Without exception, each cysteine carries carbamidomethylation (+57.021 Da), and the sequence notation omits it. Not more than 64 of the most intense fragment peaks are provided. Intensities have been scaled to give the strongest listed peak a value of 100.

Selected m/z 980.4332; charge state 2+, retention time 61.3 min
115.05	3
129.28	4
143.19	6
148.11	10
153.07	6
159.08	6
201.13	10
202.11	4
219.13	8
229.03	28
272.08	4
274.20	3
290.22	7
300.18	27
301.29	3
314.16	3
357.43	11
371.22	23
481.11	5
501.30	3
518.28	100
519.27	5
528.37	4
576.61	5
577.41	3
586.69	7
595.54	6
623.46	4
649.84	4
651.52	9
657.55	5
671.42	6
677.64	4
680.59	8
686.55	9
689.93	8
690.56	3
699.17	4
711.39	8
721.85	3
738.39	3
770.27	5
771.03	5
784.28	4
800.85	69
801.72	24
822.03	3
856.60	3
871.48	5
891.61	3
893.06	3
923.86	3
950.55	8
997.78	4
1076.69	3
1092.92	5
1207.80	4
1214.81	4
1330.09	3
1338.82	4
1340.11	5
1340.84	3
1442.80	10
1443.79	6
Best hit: IDQYSANPHMDAVPMAAE
How sure: very high, 99%
Mods: none; Elemental formula: C83H126N22O29S2; Explained intensity: 34%; Backbone bonds with an ion: 5 of 17; Protein's organism: Methylorubrum extorquens
Fragment annotation: y1 (148.11); a2 or y2-18 (201.13); y2 (219.13); b2 (229.03); y3-18 (272.08); y3 (290.22); y5 (518.28); y5+i (519.27); b8-18 (871.48); b13 (1442.80); b13+i (1443.79)

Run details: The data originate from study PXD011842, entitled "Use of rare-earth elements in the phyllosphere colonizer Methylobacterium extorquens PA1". Taxon: Methylorubrum extorquens PA1. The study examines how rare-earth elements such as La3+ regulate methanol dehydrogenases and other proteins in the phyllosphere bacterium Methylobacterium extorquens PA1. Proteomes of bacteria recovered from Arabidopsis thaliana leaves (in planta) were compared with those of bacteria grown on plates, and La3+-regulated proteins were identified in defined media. The sample: strain: PA1; material: bacterial cells. The digestion used trypsin. The mass spectrometer used was Orbitrap Fusion, with HCD as the fragmentation method. Expect fragment mass errors of up to 0.5 m/z.